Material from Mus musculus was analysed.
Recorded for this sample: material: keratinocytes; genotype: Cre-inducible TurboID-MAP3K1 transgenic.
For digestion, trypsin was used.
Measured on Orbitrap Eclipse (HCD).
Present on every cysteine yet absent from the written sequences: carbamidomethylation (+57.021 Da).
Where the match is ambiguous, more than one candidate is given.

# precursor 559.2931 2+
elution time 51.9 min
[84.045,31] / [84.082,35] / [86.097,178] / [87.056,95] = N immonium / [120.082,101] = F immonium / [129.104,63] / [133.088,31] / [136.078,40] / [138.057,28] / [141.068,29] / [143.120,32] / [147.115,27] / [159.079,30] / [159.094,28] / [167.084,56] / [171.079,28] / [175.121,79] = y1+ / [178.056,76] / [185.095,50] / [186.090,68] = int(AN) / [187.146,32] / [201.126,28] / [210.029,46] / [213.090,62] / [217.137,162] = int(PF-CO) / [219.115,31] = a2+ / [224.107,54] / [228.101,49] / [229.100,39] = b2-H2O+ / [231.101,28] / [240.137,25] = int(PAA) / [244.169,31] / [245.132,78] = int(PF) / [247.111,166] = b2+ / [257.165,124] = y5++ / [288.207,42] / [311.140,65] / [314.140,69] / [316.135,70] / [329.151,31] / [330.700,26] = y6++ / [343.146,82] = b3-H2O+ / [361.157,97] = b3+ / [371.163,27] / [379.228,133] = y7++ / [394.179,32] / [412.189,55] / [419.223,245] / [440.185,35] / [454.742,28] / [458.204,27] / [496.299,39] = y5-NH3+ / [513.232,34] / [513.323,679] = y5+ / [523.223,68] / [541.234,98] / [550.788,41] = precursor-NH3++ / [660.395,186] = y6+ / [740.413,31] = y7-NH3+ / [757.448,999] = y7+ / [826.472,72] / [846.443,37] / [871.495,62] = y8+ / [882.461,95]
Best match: [+27.9949]-FANPFPAAVR
Conf.: fairly confident, 85%
Calculated mass: 1116.5716 Da; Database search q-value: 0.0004; Protein match: Propionyl-CoA carboxylase beta chain, mitochondrial (Pccb, Q99MN9); Residues: 492-501; Organism: Mus musculus